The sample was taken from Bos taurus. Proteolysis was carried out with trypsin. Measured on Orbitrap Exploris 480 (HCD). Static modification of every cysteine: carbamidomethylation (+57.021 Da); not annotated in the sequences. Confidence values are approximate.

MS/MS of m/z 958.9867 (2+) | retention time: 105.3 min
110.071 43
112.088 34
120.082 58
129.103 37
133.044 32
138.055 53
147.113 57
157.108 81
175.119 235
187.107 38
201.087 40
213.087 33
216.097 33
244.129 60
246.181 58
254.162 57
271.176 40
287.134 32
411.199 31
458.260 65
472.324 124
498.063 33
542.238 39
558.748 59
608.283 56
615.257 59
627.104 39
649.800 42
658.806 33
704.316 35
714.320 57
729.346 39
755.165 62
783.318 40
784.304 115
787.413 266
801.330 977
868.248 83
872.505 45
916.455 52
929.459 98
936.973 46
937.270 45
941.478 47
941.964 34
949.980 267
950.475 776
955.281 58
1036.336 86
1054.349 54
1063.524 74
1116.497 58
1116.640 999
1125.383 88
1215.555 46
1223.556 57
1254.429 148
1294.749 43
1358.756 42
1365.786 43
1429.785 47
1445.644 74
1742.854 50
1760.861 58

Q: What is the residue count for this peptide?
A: Residue count: 17.

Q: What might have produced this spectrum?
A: RPSANCDPFAVTEALIR
Assignment confidence: secure
Could also be: none in contention

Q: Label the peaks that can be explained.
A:
  112.09 immonium R-NH3
  120.08 immonium F
  133.04 immonium C(cam)
  157.11 y1-H2O
  175.12 y1
  201.09 internal-EA
  213.09 internal-DP
  254.16 b2
  271.18 y2-NH3
  472.32 y4
  558.75 b10^2+
  608.28 b11^2+
  649.80 b12-H2O^2+
  658.81 b12^2+
  714.32 b13-H2O^2+
  783.32 b7-H2O
  784.30 b7-NH3
  801.33 b7
  949.98 p-H2O^2+
  950.48 p-NH3^2+
  1116.50 b10
  1116.64 y10
  1215.56 b11
  1445.64 b13
  1742.85 b16
  1760.86 y16

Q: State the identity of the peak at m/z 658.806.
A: The peak at m/z 658.806 belongs to b12^2+, i.e. the first 12 residues (RPSANCDPFAVT), charge 2+.